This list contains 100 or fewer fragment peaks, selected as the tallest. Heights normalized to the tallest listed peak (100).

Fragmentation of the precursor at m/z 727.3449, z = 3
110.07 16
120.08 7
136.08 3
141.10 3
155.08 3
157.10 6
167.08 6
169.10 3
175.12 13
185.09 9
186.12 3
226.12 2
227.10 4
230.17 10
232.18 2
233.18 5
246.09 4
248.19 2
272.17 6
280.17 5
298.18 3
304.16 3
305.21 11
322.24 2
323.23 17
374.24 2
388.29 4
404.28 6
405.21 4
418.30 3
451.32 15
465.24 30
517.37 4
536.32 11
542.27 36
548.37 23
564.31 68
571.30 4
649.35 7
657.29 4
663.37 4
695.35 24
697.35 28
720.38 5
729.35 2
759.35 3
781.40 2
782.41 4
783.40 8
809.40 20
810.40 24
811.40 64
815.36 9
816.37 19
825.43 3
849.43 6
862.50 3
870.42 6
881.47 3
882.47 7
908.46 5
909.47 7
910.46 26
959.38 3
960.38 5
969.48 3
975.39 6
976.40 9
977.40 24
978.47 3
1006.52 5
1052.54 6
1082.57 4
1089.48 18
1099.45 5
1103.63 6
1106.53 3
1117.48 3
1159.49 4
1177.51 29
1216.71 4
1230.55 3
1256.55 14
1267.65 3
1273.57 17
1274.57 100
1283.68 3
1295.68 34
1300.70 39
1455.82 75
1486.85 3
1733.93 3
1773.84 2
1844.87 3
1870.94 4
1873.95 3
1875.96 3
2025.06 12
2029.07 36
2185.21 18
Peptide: (tmtpro)-C(cam)VMNVPSLC(cam)GTDHTER
Match probability: 0.99
Other candidates: none
Molecular formula: C82[13C]7H147N25[15N]2O30S3
Theoretical neutral mass: 2179.0145 Da
Precursor mass error: -0.7 ppm
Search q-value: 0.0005
Measured neutral mass: 2179.013 Da
Order taken from the database: P6-L8, G10-T11
Fragment matches: 110.07 (immonium H), 175.12 (y(1)), 280.17 (PSL-18 internal), 298.18 (PSL internal), 304.16 (y(2)), 305.21 (tag ion), 405.21 (y(3)), 465.24 (b(1)), 536.32 (a(2)), 542.27 (y(4)), 564.31 (b(2)), 657.29 (y(5)), 695.35 (b(3)), 781.40 (a(4)), 809.40 (b(4)), 815.36 (y(7)), 908.46 (b(5)), 975.39 (y(8))

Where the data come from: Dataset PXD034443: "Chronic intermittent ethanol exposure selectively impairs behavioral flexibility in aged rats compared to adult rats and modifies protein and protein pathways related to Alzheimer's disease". Origin (species): Rattus norvegicus. Protein cleavage by trypsin. Instrument: Q Exactive HF.